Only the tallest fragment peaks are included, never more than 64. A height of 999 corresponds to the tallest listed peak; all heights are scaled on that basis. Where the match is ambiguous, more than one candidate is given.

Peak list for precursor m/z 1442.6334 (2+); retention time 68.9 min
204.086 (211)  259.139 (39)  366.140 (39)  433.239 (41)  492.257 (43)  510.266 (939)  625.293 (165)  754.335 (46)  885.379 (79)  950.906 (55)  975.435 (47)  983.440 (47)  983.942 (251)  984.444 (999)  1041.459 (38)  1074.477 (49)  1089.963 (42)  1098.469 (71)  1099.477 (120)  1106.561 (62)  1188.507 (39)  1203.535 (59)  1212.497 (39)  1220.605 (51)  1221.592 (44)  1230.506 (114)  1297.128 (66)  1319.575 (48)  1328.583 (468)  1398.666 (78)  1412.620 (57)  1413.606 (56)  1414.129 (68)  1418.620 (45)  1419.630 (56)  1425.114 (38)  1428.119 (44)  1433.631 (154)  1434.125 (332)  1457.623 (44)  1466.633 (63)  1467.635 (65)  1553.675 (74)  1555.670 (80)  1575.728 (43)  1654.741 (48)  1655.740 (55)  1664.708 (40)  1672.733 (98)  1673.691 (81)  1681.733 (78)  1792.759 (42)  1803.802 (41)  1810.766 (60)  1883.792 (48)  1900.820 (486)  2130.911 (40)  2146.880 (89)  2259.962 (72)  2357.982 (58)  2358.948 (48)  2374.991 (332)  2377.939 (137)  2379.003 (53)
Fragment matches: 259.139 is y(2)-NH3, 492.257 is y(4)-H2O, 510.266 is y(4), 625.293 is y(5), 754.335 is y(6), 885.379 is y(7), 950.906 is b(16)²⁺, 975.435 is y(16)-NH3²⁺, 983.942 is y(16)²⁺, 984.444 is y(8), 1041.459 is y(17)²⁺, 1074.477 is b(9), 1089.963 is y(18)-NH3²⁺, 1098.469 is y(18)²⁺, 1099.477 is y(9), 1203.535 is b(10), 1212.497 is y(10)-H2O, 1230.506 is y(10), 1319.575 is y(22)-H2O²⁺, 1328.583 is y(22)²⁺, 1418.620 is b(12), 1419.630 is b(12) isotope, 1433.631 is p-H2O²⁺, 1434.125 is p-NH3²⁺, 1466.633 is y(12), 1467.635 is y(12) isotope, 1553.675 is y(13), 1555.670 is b(13), 1654.741 is b(14), 1655.740 is b(14) isotope, 1664.708 is y(14)-NH3, 1681.733 is y(14), 1792.759 is y(15)-H2O, 1810.766 is y(15), 1883.792 is b(16)-NH3, 1900.820 is b(16), 2130.911 is b(18), 2259.962 is b(19), 2357.982 is b(20)-NH3, 2374.991 is b(20)
Peptide matches:
1) IDSLMENDREQSHVMDVMEDSFTR (0.99)
Mods: none
Calculated mass: 2883.2473 Da
Order not fixed by the main ion series: I1-D2, S3-E6, S21-R24

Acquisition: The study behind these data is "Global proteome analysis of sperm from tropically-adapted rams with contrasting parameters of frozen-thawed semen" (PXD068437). Sample from Ovis aries. Experimental condition: strain: hair sheep. Proteolytic enzyme: trypsin. Acquired on Q Exactive Plus.